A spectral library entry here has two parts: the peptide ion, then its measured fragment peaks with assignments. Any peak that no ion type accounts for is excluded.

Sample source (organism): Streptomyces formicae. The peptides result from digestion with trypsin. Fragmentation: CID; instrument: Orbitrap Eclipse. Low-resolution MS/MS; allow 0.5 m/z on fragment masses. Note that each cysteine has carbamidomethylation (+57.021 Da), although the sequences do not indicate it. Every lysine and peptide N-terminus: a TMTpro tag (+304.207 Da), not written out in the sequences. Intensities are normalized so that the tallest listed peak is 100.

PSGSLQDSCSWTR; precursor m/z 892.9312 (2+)
489.33 6 b2
546.36 3 b3
549.36 2 y4
633.35 9 b4
709.36 4 y5
728.46 3 b5-H2O
746.50 12 b5
778.38 4 y6-H2O
796.40 100 y6
797.41 11 y6 iso1
883.95 20 p-H2O++
971.54 4 b7-H2O
989.55 80 b7
990.53 8 b7 iso1
1039.46 11 y8
1076.56 4 b8
1152.52 8 y9
1236.59 7 b9
1239.60 6 y10
1296.59 14 y11
1297.53 3 y11 iso1
1305.62 4 b10-H2O
1323.65 7 b10
1383.63 8 y12
1509.73 4 b11
1610.75 10 b12
1611.68 4 b12 iso1
Estimated confidence: 99%

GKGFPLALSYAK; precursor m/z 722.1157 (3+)
451.37 68 y1
499.81 83 b4++
522.43 96 y2
604.91 71 b6++
640.45 97 b7++
685.46 72 y3
696.90 100 b8++
740.39 40 b9++
772.51 97 y4
812.98 39 b10-H2O++
858.00 64 b11++
885.60 48 y5
956.62 37 y6
1166.73 36 y8
1167.69 33 y8 iso1
Estimated confidence: 99%